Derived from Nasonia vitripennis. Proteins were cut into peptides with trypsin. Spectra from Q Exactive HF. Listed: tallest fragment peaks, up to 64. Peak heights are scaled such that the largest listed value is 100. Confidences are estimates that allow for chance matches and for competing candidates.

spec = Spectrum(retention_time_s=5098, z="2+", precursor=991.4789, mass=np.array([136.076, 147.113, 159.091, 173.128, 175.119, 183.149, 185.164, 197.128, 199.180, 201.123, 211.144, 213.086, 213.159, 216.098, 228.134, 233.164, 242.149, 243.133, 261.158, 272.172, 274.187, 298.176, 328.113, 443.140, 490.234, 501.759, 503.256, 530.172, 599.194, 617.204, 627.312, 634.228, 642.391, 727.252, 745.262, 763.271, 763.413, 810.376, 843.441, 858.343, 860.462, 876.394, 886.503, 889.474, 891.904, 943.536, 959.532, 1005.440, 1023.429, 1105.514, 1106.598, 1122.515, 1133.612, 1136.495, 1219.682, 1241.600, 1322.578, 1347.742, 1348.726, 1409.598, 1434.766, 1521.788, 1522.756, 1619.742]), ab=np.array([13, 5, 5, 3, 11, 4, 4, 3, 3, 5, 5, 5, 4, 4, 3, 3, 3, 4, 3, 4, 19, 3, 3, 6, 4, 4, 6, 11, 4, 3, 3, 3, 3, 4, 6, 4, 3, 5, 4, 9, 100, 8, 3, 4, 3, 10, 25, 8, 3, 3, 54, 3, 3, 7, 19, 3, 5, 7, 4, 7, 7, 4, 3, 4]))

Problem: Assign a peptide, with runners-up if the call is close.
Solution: ETDDSSQIFVPFINDVR - 0.99

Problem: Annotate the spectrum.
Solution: 860.462 is y7, 1106.598 is y9, 959.532 is y8, 1219.682 is y10, 274.187 is y2, 175.119 is y1, 530.172 is b5-H2O, 858.343 is b8-H2O, 1434.766 is y12, 1347.742 is y11, 443.140 is b4-H2O, 503.256 is y4, 745.262 is b7-H2O, 213.086 is b2-H2O, 763.271 is b7, 843.441 is y7-NH3, 216.098 is SQ internal, 1521.788 is y13, 228.134 is IN internal, 197.128 is VP internal, 261.158 is IF internal, 233.164 is IF-CO internal, 1023.429 is b9, 763.413 is y6, 328.113 is b3-H2O, 242.149 is QI internal, 617.204 is b6-H2O
Looks chimeric with: LSYPLSWMEGLTDGGSNR, charge 2, m/z 991.97; its peaks: 201.123 is b2, 490.234 is y5, 1136.495 is y11, 1322.578 is y12, 1619.742 is y15